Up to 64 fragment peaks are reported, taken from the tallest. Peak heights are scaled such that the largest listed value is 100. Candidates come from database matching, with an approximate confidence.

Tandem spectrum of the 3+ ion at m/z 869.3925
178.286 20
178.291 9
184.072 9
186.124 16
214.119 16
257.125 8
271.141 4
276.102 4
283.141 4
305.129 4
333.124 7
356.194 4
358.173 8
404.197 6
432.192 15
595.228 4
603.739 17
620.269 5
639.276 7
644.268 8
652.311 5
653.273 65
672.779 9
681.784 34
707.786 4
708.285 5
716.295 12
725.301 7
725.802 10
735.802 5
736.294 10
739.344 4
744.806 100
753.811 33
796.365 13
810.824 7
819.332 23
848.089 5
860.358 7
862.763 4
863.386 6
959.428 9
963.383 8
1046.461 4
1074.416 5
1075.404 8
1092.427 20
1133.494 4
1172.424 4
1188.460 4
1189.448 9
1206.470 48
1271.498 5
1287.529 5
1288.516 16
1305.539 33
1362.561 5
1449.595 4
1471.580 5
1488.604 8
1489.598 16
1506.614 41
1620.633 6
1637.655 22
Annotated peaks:
796.365,y8
959.428,y9
863.386,precursor-H2O+++
652.311,y6
1046.461,y10
1133.494,y11
739.344,y7
Hits:
#1 EVQVSHEVDFMTASSYGSGMSTTR [90%]
PTMs: none
Theoretical neutral mass: 2605.1425 Da
Precursor mass error: +5.1 ppm
Share of listed intensity explained: 5%
Bonds covered: 6 of 23
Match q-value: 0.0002
From protein: Hypoxanthine phosphoribosyltransferase (hpt, P0A9M2)
Location: 55-78
Precursor neutral mass: 2605.156 Da
Residues whose order the peaks leave open: E1-A13, G19-R24

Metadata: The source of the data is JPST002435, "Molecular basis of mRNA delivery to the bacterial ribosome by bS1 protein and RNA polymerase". The biological source of the sample is Escherichia coli. Sample details: fraction: peptide SEC fraction 8. Protein cleavage by trypsin. MS2 spectra: HCD, acquired on Orbitrap Fusion Lumos.